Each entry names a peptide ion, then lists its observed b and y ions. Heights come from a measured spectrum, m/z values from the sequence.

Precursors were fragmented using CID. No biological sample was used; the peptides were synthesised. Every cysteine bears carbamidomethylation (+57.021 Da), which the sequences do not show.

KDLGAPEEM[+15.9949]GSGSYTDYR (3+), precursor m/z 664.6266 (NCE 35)
244.1292 2 b2
338.1823 25 y2
356.1872 2 b7++
357.2133 4 b3
359.1638 2 y5++
414.2347 1 b4
453.2092 5 y3
474.7065 2 y8++
485.2718 62 b5
494.2262 10 b9++
503.2173 10 y9++
522.7369 4 b10++
554.2569 17 y4
566.2530 18 b11++
576.7349 8 y10++
594.7637 7 b12++
638.2797 7 b13++
641.2562 3 y11++
705.7775 3 y12++
711.3672 10 b7
717.3203 16 y5
719.8114 6 b14++
754.3039 100 y13++
770.3352 5 b15++
789.8224 3 y14++
804.3522 11 y6
818.3332 15 y15++
827.8487 22 b16++
840.4098 6 b8
861.3737 24 y7
874.8752 2 y16++
909.3804 2 b17++
948.4058 3 y8
987.4452 8 b9
1005.4272 8 y9
1044.4667 2 b10
1152.4626 2 y10

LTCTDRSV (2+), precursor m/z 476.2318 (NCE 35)
205.1183 4 y2
215.1390 37 b2
361.2194 13 y3
369.1660 80 y6++
374.1763 3 b6++
375.1697 9 b3
417.6924 25 b7++
419.6898 23 y7++
577.2940 35 y5
591.2443 3 b5
737.3246 100 y6
747.3454 7 b6
834.3774 3 b7
838.3723 8 y7

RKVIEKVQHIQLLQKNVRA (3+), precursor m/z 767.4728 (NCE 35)
246.1561 2 y2
249.1815 4 b4++
285.2033 2 b2
345.2245 4 y3
384.2718 3 b3
414.7561 1 y7++
427.2845 2 b7++
459.2674 18 y4
471.2982 4 y8++
491.3138 5 b8++
497.3558 6 b4
535.3275 4 y9++
559.8433 36 b9++
587.3624 25 y5
591.8695 16 y10++
616.3853 56 b10++
626.3984 19 b5
660.3989 35 y11++
680.4146 36 b11++
715.4210 65 y6
724.4282 18 y12++
736.9567 63 b12++
754.4934 12 b6
773.9625 1 y13++
793.4987 39 b13++
828.5050 48 y7
838.0099 19 y14++
853.5618 17 b7
857.5280 31 b14++
902.5312 3 y15++
921.5754 16 b15++
941.5891 38 y8
959.0732 7 y16++
978.5969 6 b16++
981.6204 25 b8
1008.6075 9 y17++
1028.1311 14 b17++
1069.6477 100 y9
1072.6549 29 y18++
1106.1816 1 b18++
1118.6793 13 b9
1182.7317 30 y10
1231.7633 6 b10
1319.7906 9 y11
1359.8219 2 b11
1447.8492 2 y12

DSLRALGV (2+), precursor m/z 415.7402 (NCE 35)
175.1077 51 y2
203.0663 10 b2
288.1918 7 y3
314.7107 6 y6++
316.1503 3 b3
328.6899 3 b6++
357.2007 6 b7++
358.2267 2 y7++
359.2289 8 y4
472.2514 7 b4
515.3300 22 y5
543.2885 10 b5
628.4141 22 y6
656.3726 100 b6
713.3940 25 b7

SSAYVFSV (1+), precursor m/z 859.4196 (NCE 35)
352.1867 4 y3
409.1718 12 b4
451.2551 11 y4
508.2402 79 b5
614.3184 11 y5
655.3086 100 b6
685.3555 9 y6
742.3406 62 b7
772.3876 2 y7

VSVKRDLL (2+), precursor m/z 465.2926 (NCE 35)
187.1077 10 b2
245.1860 6 y2
322.7081 3 y5++
343.2032 10 b6++
372.2423 50 y6++
399.7452 34 b7++
415.7584 100 y7++
516.3140 15 y4
570.3722 3 b5
644.4090 32 y5
685.3992 12 b6
743.4774 21 y6
798.4832 2 b7
830.5094 6 y7

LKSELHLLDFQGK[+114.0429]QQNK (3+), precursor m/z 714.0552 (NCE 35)
229.6341 2 b4++
242.1863 7 b2
261.1557 20 y2
286.1761 4 b5++
329.2183 4 b3
354.7056 7 b6++
380.2090 3 y5++
389.2143 7 y3
408.7198 4 y6++
411.2476 6 b7++
458.2609 6 b4
467.7896 14 b8++
472.7491 8 y7++
517.2729 6 y4
525.3031 20 b9++
546.2833 40 y8++
571.3450 16 b5
598.8373 27 b10++
603.7968 15 y9++
660.3387 25 y10++
662.8666 38 b11++
691.3774 32 b12++
708.4039 5 b6
759.4108 13 y5
785.4102 17 y12++
812.4463 8 b13++
816.4323 40 y6
821.4880 19 b7
841.9523 31 y13++
876.4756 8 b14++
906.4736 10 y14++
934.5720 17 b8
940.5049 79 b15++
944.4908 5 y7
949.9896 100 y15++
997.5264 13 b16++
1014.0370 9 y16++
1049.5990 28 b9
1091.5592 13 y8
1196.6674 6 b10
1206.5862 7 y9
1319.6703 2 y10
1324.7260 3 b11

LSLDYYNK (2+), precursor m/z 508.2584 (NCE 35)
201.1234 23 b2
261.1557 4 y2
314.2074 2 b3
408.2003 16 y6++
424.2191 12 y3
429.2344 12 b4
451.7163 2 y7++
587.2824 19 y4
592.2977 6 b5
702.3093 43 y5
755.3610 4 b6
815.3934 100 y6
869.4039 3 b7
902.4254 27 y7

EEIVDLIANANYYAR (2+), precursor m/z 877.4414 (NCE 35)
372.1765 3 b3
409.2194 17 y3
471.2449 3 b4
572.2827 16 y4
586.2719 4 b5
686.3256 28 y5
691.8568 1 y12++
699.3560 19 b6
748.3988 2 y13++
757.3628 21 y6
812.4400 36 b7
871.4057 18 y7
883.4771 4 b8
942.4428 100 y8
997.5201 7 b9
1055.5269 38 y9
1068.5571 15 b10
1168.6110 9 y10
1182.6001 6 b11
1283.6378 15 y11
1345.6635 14 b12
1382.7063 6 y12
1508.7268 4 b13
1579.7639 3 b14

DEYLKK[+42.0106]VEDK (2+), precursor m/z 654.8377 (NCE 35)
245.0768 17 b2
262.1397 22 y2
391.1823 10 y3
394.7292 4 y6++
408.1401 22 b3
410.2160 1 b6++
451.2713 6 y7++
459.7502 2 b7++
490.2508 21 y4
521.2242 13 b4
524.2715 6 b8++
532.8030 100 y8++
597.3243 63 y9++
649.3192 3 b5
660.3563 1 y5
788.4512 46 y6
819.4247 6 b6
901.5353 31 y7
918.4931 27 b7
1047.5356 38 b8
1064.5986 16 y8
1162.5626 25 b9

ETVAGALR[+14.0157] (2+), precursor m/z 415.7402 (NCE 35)
189.1346 15 y1
231.0975 6 b2
251.1608 8 y5++
300.6950 14 y6++
302.2187 89 y2
330.1660 4 b3
351.2189 1 y7++
373.2558 21 y3
401.2031 8 b4
430.2773 100 y4
501.3144 45 y5
529.2617 14 b6
600.3828 13 y6
642.3457 2 b7

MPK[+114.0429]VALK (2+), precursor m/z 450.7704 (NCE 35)
147.1128 7 y1
229.1005 3 b2
260.1969 6 y2
331.2340 7 y3
336.7238 5 y5++
385.2502 100 y6++
430.3024 11 y4
471.2384 7 b3
570.3068 6 b4
641.3439 8 b5
672.4403 18 y5
754.4280 22 b6
769.4930 50 y6

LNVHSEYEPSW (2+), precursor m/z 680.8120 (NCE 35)
205.0972 3 y1
292.1292 8 y2
389.1819 53 y3
464.2616 3 b4
518.2245 6 y4
535.2511 4 b9++
551.2936 2 b5
567.2485 2 y9++
578.7671 13 b10++
843.3995 11 b7
897.3625 2 y7
972.4421 100 b8
1069.4949 2 b9
1156.5270 11 b10

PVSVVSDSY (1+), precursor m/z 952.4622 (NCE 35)
284.1605 12 b3
383.2289 45 b4
384.1401 2 y3
471.1722 6 y4
482.2973 75 b5
569.3293 25 b6
570.2406 20 y5
669.3090 12 y6
684.3563 100 b7
756.3410 15 y7
771.3883 72 b8